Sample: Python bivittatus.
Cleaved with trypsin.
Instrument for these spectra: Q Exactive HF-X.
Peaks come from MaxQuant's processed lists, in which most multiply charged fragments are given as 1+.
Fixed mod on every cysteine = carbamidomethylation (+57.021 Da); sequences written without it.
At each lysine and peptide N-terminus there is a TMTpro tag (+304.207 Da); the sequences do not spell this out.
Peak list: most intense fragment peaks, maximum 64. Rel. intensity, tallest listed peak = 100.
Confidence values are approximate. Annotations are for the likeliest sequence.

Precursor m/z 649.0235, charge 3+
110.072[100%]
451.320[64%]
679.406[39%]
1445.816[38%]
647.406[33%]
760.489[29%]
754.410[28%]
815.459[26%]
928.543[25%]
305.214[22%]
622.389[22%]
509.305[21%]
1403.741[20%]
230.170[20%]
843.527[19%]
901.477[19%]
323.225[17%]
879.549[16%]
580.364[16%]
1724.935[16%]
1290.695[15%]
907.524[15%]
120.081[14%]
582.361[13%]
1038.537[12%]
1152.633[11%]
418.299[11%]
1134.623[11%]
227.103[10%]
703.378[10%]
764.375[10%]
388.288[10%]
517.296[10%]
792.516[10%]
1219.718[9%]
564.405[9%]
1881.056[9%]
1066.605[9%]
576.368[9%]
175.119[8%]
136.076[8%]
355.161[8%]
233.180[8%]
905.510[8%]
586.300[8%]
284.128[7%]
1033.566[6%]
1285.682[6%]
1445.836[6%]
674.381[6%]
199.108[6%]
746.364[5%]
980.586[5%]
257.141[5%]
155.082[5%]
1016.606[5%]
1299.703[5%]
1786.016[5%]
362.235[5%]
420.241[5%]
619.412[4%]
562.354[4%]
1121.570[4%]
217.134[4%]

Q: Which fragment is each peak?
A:
110.072: imm(H)
120.081: imm(F)
305.214: cleaved tag
418.299: b1
451.320: y1
576.368: b3
582.361: y2
619.412: a4
647.406: b4
754.410: y4
760.489: b5
843.527: b6-CH4SO
901.477: y5
907.524: b6
980.586: b7-CH4SO
1038.537: y6
1121.570: y7-CH4SO
1299.703: b10-CH4SO

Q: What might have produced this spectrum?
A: LTGAIM[Oxidation]HFGN[Deamidated]MK (confidence 0.98)

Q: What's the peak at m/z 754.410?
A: At m/z 754.410 the ion is y4, which denotes the last 4 residues (GNMK), charge 1+.

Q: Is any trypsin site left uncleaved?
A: It has none.